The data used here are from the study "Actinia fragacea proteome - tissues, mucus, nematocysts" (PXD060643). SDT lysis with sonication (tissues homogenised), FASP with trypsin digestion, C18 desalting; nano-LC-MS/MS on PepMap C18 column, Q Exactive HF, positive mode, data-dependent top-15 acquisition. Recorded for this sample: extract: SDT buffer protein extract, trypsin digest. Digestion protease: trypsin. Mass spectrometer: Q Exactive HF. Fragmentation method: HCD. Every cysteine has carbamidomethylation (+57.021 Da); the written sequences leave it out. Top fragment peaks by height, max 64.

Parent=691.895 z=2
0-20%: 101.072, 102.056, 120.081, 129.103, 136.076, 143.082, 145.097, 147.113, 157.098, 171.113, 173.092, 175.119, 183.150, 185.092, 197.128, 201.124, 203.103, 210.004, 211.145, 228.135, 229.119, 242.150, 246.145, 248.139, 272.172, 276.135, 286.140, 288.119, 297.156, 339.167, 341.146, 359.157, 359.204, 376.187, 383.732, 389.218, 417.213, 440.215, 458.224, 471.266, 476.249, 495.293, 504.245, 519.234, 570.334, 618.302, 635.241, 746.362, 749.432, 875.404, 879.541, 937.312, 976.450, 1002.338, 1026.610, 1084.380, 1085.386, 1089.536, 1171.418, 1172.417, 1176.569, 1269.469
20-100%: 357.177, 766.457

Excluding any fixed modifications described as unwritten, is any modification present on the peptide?
No, nothing to report.

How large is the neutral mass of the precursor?
The neutral mass is 1381.775 Da, from (m/z − 1.00728) × 2.

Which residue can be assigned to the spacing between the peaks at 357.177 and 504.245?
A difference of 147.068 is observed; it matches phenylalanine (F), residue mass 147.068.

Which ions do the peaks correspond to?
175.119	y1
272.172	y2
471.266	y4
570.334	y5
766.457	y7
383.732	y7++
879.541	y8
1026.610	y9
229.119	b2
357.177	b3
504.245	b4
749.432	y7-NH3
339.167	b3-H2O
201.124	a2
476.249	a4
183.150	internal IP-CO
197.128	internal PV
211.145	internal IP
228.135	internal VQ
242.150	internal LQ
248.139	internal QF-CO
276.135	internal QF
297.156	internal QAP
389.218	internal LQF
495.293	internal PVVQA
101.072	imm Q
120.081	imm F

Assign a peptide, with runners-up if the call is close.
* DLQFIPVVQAPR (confidence 0.99)

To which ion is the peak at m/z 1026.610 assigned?
Ion: y9. m/z: 1026.610. Corresponds to the last 9 residues (FIPVVQAPR), charge 1+.

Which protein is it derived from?
Uncharacterized protein LOC116293260 (LOC116293260, A0A6P8HVB0, Actinia tenebrosa), residues 177 to 188.

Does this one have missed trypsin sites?
None.

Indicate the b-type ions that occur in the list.
b2, b3 and b4.